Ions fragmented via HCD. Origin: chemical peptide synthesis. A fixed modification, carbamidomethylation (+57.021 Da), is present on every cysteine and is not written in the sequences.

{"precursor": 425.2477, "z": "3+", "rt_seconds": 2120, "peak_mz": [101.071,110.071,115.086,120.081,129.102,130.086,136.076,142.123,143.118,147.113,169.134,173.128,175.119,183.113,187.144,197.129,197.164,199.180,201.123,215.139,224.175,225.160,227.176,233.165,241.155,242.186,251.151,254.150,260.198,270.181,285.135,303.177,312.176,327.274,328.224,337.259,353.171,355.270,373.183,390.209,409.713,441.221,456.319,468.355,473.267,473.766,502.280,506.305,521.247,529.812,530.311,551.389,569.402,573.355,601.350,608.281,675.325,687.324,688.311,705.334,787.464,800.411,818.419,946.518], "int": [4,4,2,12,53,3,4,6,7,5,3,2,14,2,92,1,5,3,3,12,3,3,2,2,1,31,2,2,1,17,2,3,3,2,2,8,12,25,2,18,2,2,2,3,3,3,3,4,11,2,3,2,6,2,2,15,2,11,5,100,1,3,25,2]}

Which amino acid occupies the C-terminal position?
It is arginine (R).

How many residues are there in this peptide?
It contains 11 residues.

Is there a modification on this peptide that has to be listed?
No, none.

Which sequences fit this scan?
{"TILKIPSMSQR": "99%"}

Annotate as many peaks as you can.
{"y6": 705.334, "a2": 187.144, "int LK": 242.186, "int ILK": 355.270, "y7": 818.419, "y3": 390.209, "y5": 608.281, "y1": 175.119, "y6²⁺": 353.171, "b2": 215.139, "y4": 521.247, "y6-H2O": 687.324, "b5": 569.402, "y6-NH3": 688.311, "imm(Q)": 101.071, "y7-H2O": 800.411, "int IL-CO": 199.180, "y2": 303.177, "int ILKI": 468.355, "y8": 946.518, "y7²⁺": 409.713, "y3-NH3": 373.183, "b5-H2O": 551.389, "b3": 328.224, "b4": 456.319, "int IL": 227.176, "b2-H2O": 197.129}

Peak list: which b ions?
b2, b3, b4 and b5.